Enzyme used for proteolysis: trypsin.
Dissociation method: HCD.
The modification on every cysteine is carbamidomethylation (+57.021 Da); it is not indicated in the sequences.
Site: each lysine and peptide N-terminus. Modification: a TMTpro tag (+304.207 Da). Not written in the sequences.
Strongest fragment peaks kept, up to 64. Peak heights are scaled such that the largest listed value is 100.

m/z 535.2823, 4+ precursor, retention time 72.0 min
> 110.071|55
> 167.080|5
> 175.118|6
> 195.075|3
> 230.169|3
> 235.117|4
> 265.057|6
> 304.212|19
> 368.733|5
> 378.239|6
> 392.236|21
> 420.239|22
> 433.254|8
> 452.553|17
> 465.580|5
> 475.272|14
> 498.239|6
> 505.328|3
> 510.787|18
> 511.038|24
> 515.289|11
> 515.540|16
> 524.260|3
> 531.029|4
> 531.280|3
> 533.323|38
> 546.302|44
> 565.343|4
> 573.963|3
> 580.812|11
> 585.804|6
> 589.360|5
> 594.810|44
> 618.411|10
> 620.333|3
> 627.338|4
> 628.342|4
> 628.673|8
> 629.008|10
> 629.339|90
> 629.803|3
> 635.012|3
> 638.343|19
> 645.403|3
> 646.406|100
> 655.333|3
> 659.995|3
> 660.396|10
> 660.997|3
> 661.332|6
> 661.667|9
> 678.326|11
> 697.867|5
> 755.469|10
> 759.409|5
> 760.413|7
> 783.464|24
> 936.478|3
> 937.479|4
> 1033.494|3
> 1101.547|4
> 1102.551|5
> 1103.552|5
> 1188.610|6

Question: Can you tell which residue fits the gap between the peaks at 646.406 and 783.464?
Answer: A residue mass of 137.059, that of histidine (H), matches the observed gap of 137.058.

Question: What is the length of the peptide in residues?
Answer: It contains 12 residues.

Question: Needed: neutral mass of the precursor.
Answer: By the relation M = (m/z − 1.00728) × 4, M is 2137.100 Da.

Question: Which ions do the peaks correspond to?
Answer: 175.118 [y1 +R], 304.212 [y2++ +K], 368.733 [y3++ +E], 433.254 [y4++ +E], 546.302 [y6++ +PE], 629.803 [y7++ +S(+79.97)], 678.326 [y8++ +P], 452.553 [y8+++], 498.239 [y9+++ +H], 420.239 [b1 +D], 533.323 [b2 +L], 646.406 [b3 +L], 783.464 [b4 +H], 392.236 [b4++], 524.260 [b6++ +PS(+79.97)], 655.333 [b11+++], 580.812 [y7-H3PO4++], 629.339 [y8-H3PO4++], 697.867 [y9-H3PO4++], 475.272 [b6-H3PO4++], 505.328 [a2], 618.411 [a3], 755.469 [a4], 510.787 [precursor-H3PO4++++], 531.029 [precursor-NH3++++], 235.117 [int. HP], 265.057 [int. PS(+79.97)], 110.071 [immonium H], 511.038 [precursor-H3PO4++++ 13C], 531.280 [precursor-NH3++++ 13C]

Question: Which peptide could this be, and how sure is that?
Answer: DLLHPS(+79.97)PEEEKR (secure)

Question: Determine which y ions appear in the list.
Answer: y1, y2, y3, y4, y6, y7, y8 and y9.